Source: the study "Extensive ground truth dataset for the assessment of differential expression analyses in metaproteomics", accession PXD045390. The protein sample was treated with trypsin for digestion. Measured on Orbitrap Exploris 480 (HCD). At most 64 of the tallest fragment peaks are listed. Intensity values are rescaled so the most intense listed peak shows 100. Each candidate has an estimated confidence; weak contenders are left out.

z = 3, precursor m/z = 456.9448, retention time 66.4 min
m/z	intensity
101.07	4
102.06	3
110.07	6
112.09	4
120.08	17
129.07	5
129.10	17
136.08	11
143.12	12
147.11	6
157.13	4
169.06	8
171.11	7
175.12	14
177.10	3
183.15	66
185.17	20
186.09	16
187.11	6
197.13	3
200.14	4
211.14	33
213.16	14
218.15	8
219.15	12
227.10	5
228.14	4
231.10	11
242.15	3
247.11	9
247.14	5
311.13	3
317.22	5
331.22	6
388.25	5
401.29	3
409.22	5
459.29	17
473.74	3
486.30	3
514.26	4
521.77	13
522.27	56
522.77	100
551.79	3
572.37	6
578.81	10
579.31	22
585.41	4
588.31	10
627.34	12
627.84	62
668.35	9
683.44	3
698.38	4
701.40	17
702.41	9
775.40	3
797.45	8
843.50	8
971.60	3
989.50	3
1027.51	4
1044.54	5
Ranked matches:
* GQVLKGDVIAAVAK | 90%
Modified residues: none
Calculated monoisotopic mass: 1367.8136 Da
Share of listed intensity explained: 16%
Backbone bonds with an ion: 10 of 13
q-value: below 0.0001
Observed mass: 1367.813 Da
Ion assignments:
101.07,Imm-Q
129.10,y1-H2O
147.11,y1
169.06,b2-NH3
186.09,b2
200.14,y2-H2O
218.15,y2
317.22,y3
388.25,y4
459.29,y5
486.30,y10++
572.37,y6
698.38,b7
797.45,b8
843.50,y9
971.60,y10